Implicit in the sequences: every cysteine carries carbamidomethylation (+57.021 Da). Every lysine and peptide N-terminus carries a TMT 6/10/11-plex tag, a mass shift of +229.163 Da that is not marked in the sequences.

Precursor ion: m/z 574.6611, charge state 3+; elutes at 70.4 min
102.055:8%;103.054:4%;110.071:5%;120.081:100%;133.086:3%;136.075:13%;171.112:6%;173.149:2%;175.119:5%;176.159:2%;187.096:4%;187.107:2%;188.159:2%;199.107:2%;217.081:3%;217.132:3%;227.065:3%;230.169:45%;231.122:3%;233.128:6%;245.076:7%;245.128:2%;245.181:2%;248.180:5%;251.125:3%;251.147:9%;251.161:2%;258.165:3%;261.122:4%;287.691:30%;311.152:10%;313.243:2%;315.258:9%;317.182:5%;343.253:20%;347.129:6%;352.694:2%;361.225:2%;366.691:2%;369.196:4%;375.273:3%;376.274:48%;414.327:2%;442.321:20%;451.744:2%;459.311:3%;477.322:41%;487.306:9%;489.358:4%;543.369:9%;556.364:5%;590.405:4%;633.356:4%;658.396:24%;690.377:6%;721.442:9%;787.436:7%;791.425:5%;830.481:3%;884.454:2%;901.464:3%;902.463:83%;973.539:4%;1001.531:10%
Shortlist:
- LVTDEDVFPTK (almost certain, 99%)
Intensity explained: 77%
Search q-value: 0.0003
Interpreted peaks:
120.081: imm(F)
902.463: b6
376.274: y1
230.169: whole tag
477.322: y2
287.691: y3^2+
658.396: b4
442.321: b2
343.253: b1
1001.531: b7
721.442: y4
315.258: a1
543.369: b3
102.055: imm(E)
245.076: int. DE
787.436: b5
171.112: int. PT-CO
556.364: y3-H2O
973.539: a7
227.065: int. DE-H2O
459.311: y2-H2O
217.132: int. FP-CO
217.081: int. TD
414.327: a2
361.225: y4^2+
884.454: b6-H2O
199.107: int. PT
245.128: int. FP

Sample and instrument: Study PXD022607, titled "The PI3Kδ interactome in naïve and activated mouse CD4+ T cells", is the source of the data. The sample material stems from Mus musculus. Experimental condition: material: CD4+ T cell blasts; extract: streptavidin affinity purification; mixed: p110δ-AviTag vs control pull-down, unstimulated vs TCR-stimulated. Digestion was done with trypsin. Mass spectrometer Q Exactive Plus, fragmentation HCD.